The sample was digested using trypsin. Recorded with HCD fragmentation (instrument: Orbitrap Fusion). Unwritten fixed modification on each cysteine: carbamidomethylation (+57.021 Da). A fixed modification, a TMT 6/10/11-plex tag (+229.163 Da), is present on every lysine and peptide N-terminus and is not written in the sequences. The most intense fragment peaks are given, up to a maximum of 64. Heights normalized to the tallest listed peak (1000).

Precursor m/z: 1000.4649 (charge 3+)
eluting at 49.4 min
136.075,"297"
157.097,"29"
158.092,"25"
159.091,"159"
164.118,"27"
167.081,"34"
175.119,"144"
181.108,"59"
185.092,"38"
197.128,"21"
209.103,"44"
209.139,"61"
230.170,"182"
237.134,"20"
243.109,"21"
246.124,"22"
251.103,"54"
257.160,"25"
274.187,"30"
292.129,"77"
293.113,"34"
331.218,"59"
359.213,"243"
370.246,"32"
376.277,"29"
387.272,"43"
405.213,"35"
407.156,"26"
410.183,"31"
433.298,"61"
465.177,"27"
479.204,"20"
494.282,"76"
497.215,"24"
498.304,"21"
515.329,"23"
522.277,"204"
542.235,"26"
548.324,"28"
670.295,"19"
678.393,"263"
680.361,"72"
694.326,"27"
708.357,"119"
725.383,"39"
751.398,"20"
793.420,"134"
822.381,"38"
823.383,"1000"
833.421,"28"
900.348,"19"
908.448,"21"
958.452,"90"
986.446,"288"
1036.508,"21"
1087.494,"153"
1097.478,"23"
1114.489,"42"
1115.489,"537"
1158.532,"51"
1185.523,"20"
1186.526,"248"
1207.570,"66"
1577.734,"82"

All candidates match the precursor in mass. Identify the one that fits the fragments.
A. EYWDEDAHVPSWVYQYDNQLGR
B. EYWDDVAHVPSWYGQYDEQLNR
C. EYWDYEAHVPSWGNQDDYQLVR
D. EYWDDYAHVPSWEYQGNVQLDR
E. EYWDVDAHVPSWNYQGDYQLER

C, EYWDYEAHVPSWGNQDDYQLVR. b and y ions matched in the spectrum: 5 for A, 5 for B, 17 for C, 6 for D and 5 for E.

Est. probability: 99%
Annotation: 823.383 -> b(4)+ | 1115.489 -> b(6)+ | 136.075 -> imm. Y | 986.446 -> b(5)+ | 678.393 -> y(5)+ | 1186.526 -> b(7)+ | 359.213 -> b(1)+ | 522.277 -> b(2)+ | 230.170 -> cleaved tag | 159.091 -> imm. W | 1087.494 -> a(6)+ | 175.119 -> y(1)+ | 793.420 -> y(6)+ | 708.357 -> b(3)+ | 958.452 -> a(5)+ | 1577.734 -> y(13)+ | 292.129 -> int. YQ | 494.282 -> a(2)+ | 680.361 -> a(3)+ | 1207.570 -> y(10)+ | 209.139 -> int. HV-CO | 181.108 -> int. AH-CO | 331.218 -> a(1)+ | 1158.532 -> a(7)+ | 209.103 -> int. AH | 387.272 -> y(3)+ | 185.092 -> int. PS | 405.213 -> int. YQL | 293.113 -> int. YE | 167.081 -> int. PS-H2O | 370.246 -> y(3)-NH3+ | 274.187 -> y(2)+ | 157.097 -> int. PS-CO | 465.177 -> int. YWD | 407.156 -> int. DYQ | 542.235 -> int. PSWGN | 158.092 -> y(1)-NH3+ | 257.160 -> y(2)-NH3+ | 515.329 -> y(4)+ | 1097.478 -> b(6)-H2O+ | 908.448 -> y(7)+ | 498.304 -> y(4)-NH3+ | 1036.508 -> y(8)+ | 197.128 -> int. VP | 243.109 -> int. NQ | 237.134 -> int. HV | 670.295 -> int. PSWGNQ